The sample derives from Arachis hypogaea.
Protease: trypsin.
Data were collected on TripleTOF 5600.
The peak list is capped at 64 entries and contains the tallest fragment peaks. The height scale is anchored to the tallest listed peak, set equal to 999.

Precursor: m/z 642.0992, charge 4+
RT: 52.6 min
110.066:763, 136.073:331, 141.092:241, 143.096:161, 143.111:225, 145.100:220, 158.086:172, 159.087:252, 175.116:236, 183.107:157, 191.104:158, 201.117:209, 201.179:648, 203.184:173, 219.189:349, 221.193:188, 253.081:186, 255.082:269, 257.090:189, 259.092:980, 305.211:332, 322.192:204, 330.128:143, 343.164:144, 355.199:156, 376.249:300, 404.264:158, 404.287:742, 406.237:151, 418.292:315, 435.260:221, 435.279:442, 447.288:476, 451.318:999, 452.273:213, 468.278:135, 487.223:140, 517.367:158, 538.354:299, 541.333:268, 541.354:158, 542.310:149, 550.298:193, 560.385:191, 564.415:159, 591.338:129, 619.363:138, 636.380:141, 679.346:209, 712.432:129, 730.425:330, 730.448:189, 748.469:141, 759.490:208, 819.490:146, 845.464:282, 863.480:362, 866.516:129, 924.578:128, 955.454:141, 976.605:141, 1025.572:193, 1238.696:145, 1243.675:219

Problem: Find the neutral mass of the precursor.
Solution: 2564.368 Da; that is (m/z − 1.00728) times 4.

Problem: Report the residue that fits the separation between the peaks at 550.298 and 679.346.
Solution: Spacing 129.048 -> glutamate (E), residue mass 129.043.

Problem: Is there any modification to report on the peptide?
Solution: Yes. Mods: an iTRAQ 8-plex tag on the N-terminus and deamidation on N17.

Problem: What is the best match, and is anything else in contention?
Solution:
1. [+304.2054]-VHVGNLAWGVDHLALEN[+0.9840]LFR [high, 98%]

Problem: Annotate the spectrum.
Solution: y1 (175.12), tag ion (305.21), y2 (322.19), b1 (404.29), b5^2 (406.24), y3 (435.28), b2 (541.33), y4 (550.30), b8^2 (591.34), y5 (679.35), y7-H2O (845.46), b9 (1238.70)